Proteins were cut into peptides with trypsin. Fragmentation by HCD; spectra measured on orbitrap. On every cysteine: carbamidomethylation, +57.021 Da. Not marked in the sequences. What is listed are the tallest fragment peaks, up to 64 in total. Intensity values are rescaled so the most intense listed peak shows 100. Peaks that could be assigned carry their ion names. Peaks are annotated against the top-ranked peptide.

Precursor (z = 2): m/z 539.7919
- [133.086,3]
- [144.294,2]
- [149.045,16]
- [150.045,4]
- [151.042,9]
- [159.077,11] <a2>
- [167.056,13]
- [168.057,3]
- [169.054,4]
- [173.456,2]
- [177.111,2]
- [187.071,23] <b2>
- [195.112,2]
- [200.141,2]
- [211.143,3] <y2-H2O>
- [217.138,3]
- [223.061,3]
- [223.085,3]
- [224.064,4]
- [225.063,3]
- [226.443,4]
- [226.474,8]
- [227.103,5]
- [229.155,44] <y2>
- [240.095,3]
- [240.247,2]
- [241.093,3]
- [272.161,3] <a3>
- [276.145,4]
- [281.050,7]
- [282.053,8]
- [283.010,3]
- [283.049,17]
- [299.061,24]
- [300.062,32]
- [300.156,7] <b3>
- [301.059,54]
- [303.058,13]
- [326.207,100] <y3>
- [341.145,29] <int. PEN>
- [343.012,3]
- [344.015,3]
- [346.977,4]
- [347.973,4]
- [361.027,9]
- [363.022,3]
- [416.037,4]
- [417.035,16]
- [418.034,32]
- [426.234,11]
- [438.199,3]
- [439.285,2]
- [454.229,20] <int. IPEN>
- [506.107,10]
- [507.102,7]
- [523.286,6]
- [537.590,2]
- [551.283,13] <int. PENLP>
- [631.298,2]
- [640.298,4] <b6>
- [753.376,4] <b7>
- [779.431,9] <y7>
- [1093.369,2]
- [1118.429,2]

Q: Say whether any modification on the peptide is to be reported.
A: No, there is none to report.

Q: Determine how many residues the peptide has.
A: Number of residues: 10.

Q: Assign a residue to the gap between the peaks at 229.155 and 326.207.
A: They sit 97.052 apart, and that matches proline (P) (residue mass 97.053).

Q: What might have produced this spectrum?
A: DAIPENLPPL
Confidence: 98%

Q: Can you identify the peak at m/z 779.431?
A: The m/z 779.431 peak is y7, meaning the last 7 residues (PENLPPL), charge 1+.

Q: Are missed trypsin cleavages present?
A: None.